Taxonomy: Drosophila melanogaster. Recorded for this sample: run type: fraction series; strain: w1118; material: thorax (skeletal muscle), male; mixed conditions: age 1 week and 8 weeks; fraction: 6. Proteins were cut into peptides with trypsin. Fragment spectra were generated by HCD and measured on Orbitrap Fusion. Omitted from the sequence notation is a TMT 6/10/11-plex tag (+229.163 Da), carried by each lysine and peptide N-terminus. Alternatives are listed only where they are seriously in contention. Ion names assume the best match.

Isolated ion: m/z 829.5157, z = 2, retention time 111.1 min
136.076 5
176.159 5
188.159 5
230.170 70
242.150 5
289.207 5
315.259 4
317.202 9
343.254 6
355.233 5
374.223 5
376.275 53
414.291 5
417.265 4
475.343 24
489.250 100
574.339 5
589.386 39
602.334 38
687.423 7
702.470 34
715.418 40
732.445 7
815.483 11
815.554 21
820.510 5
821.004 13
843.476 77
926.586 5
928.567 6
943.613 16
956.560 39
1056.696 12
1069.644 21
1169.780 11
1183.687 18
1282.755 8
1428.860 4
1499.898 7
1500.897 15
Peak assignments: y1 +K (376.275), y2 +V (475.343), y3 +N (589.386), y4 +I (702.470), y5 +I (815.554), y6 +Q (943.613), y7 +L (1056.696), y8 +I (1169.780), b1 +S (317.202), b2 +G (374.223), b3 +D (489.250), b4 +I (602.334), b5 +L (715.418), b6 +Q (843.476), b7 +I (956.560), b8 +I (1069.644), b9 +N (1183.687), b10 +V (1282.755), y6-NH3 (926.586), a1 (289.207), a4 (574.339), a5 (687.423), a6 (815.483), a7 (928.567), precursor-H2O^2 (820.510), precursor-NH3^2 (821.004), int LQ (242.150), int ILQ (355.233), cleaved tag (230.170)
Top candidate: SGDILQIINVK, probability 0.99
Mods: only the fixed ones
Molecular formula: C69[13C]8H134N16[15N]2O21
Monoisotopic mass: 1657.0180 Da
Precursor mass error: -0.7 ppm
Matched intensity: 91%
Observed mass: 1657.017 Da
Residues whose order the peaks leave open: none